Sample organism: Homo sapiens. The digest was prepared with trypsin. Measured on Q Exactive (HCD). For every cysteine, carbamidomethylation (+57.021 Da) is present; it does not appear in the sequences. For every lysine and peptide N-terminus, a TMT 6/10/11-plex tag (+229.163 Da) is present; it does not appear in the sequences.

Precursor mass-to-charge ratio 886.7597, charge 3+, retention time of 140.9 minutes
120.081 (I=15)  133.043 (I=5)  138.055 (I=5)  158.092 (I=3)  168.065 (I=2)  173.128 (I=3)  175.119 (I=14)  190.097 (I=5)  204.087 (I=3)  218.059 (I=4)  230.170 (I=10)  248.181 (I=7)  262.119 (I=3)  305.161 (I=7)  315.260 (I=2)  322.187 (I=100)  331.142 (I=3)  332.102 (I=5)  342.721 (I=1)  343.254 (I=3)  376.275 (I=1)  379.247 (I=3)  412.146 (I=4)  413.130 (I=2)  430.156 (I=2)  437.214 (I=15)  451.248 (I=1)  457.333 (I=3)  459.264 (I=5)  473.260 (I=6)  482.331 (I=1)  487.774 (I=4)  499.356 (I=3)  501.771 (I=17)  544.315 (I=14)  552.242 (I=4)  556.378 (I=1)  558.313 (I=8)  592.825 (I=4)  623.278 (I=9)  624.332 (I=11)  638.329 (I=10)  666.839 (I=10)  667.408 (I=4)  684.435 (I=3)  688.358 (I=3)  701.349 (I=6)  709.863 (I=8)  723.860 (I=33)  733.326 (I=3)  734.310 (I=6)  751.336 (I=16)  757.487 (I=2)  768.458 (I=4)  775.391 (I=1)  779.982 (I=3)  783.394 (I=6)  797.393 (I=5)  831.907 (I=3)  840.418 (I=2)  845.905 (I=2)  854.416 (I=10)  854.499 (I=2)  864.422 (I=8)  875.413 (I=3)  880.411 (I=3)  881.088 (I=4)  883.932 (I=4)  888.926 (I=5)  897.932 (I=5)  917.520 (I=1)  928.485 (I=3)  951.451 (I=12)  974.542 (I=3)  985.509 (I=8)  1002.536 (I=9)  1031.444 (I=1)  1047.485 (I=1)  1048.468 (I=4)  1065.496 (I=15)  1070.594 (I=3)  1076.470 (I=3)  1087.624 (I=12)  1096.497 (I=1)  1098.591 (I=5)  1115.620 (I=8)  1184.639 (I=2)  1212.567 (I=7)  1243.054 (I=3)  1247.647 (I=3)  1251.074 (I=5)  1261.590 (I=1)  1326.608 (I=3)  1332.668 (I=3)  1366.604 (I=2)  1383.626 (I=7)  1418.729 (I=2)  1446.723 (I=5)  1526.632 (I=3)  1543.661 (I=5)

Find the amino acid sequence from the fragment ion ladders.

Since the precursor at m/z 886.7597 has charge 3+, its neutral mass is 2657.257 Da.

y series, reading in from the C-terminus, initial value water plus a proton (19.018):
y1 175.119: +156.101 = R
y2 322.187: +147.068 = F
y3 437.214: +115.027 = D
y4 552.242: +115.028 = D
y5 623.278: +71.036 = A
y6 751.336: +128.058 = Q
y7 864.422: +113.086 = L/I
y8 951.451: +87.029 = S
y9 1065.496: +114.045 = N
y10 1212.567: +147.071 = F
y11 1326.608: +114.041 = N
y12 1383.626: +57.018 = G
y13 1543.661: +160.035 = C(+57.02)
The whole peptide (MH+) lies 1114.60 above the last y ion, matching a gap, not read here

Reading the b ions from the N-terminus, with a proton (1.007) as the start:
b1 343.254: +342.247 = L/I with the terminal +229.16
b2 499.356: +156.102 = R
b3 556.378: +57.022 = G
b4 684.435: +128.057 = Q
b? 1002.536: +318.101 = a gap, not read here
b? 1115.620: +113.084 = L/I
b? 1332.668: +217.048 = tentatively C(+57.02) + G, order unknown
b? 1446.723: +114.055 = N

Result: LRGQ[gap 318.101]LCGNFNSLQADDFR, incomplete where a mass is shown. Any L could be I.

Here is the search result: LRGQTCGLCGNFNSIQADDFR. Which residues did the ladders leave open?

TC(+57.02)G accounts for the 318.101 gap (calc. 318.100).
The peptide's calculated mass is 2657.264 Da.

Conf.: confident, 99%
Fragment assignments: {"y2": 322.187, "b11(2+)": 723.860, "b7(2+)": 501.771, "y6": 751.336, "y9": 1065.496, "y3": 437.214, "imm F": 120.081, "y1": 175.119, "y8": 951.451, "a8": 1087.624, "b13(2+)": 854.416, "b10(2+)": 666.839, "intact tag": 230.170, "b9(2+)": 638.329, "y5": 623.278, "b7": 1002.536, "y7": 864.422, "b7-NH3": 985.509, "b8": 1115.620, "b8(2+)": 558.313, "y2-NH3": 305.161, "y12": 1383.626, "y10": 1212.567, "b6(2+)": 473.260, "y6-NH3": 734.310, "b11": 1446.723, "b14-H2O(2+)": 888.926, "b12(2+)": 797.393, "y13": 1543.661, "b14(2+)": 897.932, "b8-NH3": 1098.591, "imm C(cam)": 133.043, "int(CGN)": 332.102, "b5-NH3": 768.458, "int(CG)": 218.059, "y4": 552.242, "y9-NH3": 1048.468, "parent-NH3(3+)": 881.088, "b4-NH3": 667.408, "y11": 1326.608, "y1-NH3": 158.092, "b6-NH3": 928.485, "int(CGL)": 331.142, "b2": 499.356, "y6-H2O": 733.326, "int(NF)": 262.119, "y13-NH3": 1526.632, "b1": 343.254, "a7": 974.542, "b4": 684.435, "b10": 1332.668, "y12-NH3": 1366.604, "b13-NH3(2+)": 845.905, "a1": 315.260, "int(QADD)": 430.156, "b3": 556.378, "b4(2+)": 342.721, "y9-H2O": 1047.485, "b2-NH3": 482.331}